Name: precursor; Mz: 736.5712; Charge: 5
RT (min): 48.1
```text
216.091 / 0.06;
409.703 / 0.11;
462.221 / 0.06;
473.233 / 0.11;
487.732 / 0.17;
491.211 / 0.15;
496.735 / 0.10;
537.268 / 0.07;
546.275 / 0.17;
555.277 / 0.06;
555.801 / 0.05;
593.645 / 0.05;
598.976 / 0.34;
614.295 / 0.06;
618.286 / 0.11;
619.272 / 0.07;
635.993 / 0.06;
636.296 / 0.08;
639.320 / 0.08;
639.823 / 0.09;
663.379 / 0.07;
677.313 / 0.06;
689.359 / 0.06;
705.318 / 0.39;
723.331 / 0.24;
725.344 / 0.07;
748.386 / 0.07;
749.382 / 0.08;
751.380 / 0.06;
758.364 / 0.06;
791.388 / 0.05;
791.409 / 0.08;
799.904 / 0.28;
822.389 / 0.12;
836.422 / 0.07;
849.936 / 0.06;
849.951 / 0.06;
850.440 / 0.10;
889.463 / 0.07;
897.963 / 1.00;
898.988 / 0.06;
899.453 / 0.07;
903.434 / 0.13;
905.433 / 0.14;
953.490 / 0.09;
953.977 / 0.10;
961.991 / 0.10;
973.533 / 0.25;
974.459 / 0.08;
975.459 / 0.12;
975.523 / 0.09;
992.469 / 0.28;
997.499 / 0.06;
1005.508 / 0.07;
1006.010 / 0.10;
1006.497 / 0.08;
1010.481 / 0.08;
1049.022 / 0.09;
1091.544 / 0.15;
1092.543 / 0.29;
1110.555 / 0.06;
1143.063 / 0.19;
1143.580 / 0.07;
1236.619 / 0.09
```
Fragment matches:
473.233,b5
555.801,y10^2+
598.976,y17^3+
614.295,internal PVTCNV
618.286,b6-H2O
619.272,b6-NH3
636.296,b6
689.359,y13-NH3^2+
705.318,b7-H2O
723.331,b7
749.382,y14^2+
791.388,y15-NH3^2+
799.904,y15^2+
836.422,b8
897.963,y17^2+
905.433,b9-H2O
953.490,y18-NH3^2+
961.991,y18^2+
973.533,y9
992.469,b10-H2O
1005.508,y19^2+
1006.010,y19^2+ isotope
1010.481,b10
1049.022,y20^2+
1091.544,b11-H2O
1092.543,y21^2+
1143.063,y22^2+
Putative peptide: QSSGLYSLSSVVSVTSSSQPVTCNVAHPATNTKVDK (probable)
Mods: none | Formula: C155H256N44O57S | Calculated mass: 3677.8207 Da | Mass error: -0.3 ppm | Backbone bonds with an ion: 15 of 35 | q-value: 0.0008 | Observed mass: 3677.820 Da | Order not shown by the fragments: Q1-L5, V11-V14, P20-V21, C23-A26, P28-K36

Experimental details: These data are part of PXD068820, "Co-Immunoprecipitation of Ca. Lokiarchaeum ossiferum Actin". Taxon: Candidatus Lokiarchaeum ossiferum. Recorded for this sample: material: formaldehyde-crosslinked cell lysate; treatment: anti-Lokiactin antibody pull-down; extract: immunoprecipitation, on-bead digest. Proteins were cut into peptides with trypsin. Instrument | timsTOF HT.